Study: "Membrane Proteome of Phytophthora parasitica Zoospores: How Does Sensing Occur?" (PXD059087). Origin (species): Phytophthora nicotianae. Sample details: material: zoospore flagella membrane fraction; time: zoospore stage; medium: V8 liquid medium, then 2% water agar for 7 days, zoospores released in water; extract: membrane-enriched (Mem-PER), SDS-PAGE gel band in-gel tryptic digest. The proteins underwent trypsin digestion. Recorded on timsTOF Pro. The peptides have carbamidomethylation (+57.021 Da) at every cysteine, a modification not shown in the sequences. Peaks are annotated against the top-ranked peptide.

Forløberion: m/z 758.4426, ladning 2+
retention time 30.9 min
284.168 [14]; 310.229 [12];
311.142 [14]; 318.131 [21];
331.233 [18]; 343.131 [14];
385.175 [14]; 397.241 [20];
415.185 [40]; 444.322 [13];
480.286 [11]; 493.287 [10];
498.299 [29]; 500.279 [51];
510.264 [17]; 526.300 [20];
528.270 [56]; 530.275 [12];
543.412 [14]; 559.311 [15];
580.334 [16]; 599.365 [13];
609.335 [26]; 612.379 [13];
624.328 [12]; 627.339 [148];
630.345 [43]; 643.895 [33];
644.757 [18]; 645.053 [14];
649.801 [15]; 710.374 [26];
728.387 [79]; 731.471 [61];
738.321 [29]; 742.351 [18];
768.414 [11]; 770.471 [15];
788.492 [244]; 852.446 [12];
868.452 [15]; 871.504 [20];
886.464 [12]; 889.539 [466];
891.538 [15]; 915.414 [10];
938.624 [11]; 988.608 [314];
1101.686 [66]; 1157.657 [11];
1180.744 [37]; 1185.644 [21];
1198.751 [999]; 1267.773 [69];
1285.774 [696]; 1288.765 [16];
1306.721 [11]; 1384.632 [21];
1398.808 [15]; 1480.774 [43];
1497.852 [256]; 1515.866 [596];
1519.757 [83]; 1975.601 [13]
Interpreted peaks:
1198.751 → y12
1285.774 → y13
1515.866 → p
889.539 → y9
988.608 → y10
788.492 → y8
627.339 → b6
728.387 → b7
1267.773 → y13-18
1101.686 → y11
731.471 → y7
528.270 → b5
415.185 → b4
1180.744 → y12-18
609.335 → b6-18
710.374 → b7-18
1185.644 → b12
318.131 → b3
331.233 → y3
510.264 → b5-18
868.452 → b9-18
444.322 → y4
886.464 → b9
What it could be: {"TQ[Deamidated]SPIVTGTSVIALK": 0.90}
Modifications: deamidation on Q2
Mass error: +9.9 ppm
Share of listed intensity explained: 80%
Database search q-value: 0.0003
Protein match: Proteasome subunit beta (AM587_10010161, W2MSG2)
Taxon: Phytophthora nicotianae
Order taken from the database: T1-Q2, S10-V11, A13-K15